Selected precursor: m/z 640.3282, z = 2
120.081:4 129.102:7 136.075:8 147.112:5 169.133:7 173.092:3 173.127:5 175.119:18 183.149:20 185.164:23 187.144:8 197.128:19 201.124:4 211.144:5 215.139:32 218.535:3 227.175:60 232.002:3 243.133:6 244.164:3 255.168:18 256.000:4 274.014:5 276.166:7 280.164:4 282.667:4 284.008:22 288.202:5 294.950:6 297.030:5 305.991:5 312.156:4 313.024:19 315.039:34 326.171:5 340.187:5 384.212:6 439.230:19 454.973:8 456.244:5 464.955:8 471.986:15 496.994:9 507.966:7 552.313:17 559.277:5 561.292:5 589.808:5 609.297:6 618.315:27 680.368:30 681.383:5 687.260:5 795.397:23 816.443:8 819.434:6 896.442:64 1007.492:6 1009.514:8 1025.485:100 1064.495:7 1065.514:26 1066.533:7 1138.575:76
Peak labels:
175.119 y1
276.166 y2
439.230 y3
552.313 y4
680.368 y5
896.442 y7
1025.485 y8
1138.575 y9
255.168 b2
384.212 b3
227.175 a2
215.139 internal IE-CO
243.133 internal IE
136.075 imm Y
Leading candidate: [+42.0106]-VIEESQLYTR - 0.99
Calculated mass: 1278.6456 Da
Precursor error: -2.9 ppm
Share of listed intensity explained: 51%
Precursor neutral mass: 1278.642 Da
Residues whose order the peaks leave open: E4-S5

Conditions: Taxon: Homo sapiens. Precursor fragmentation: HCD.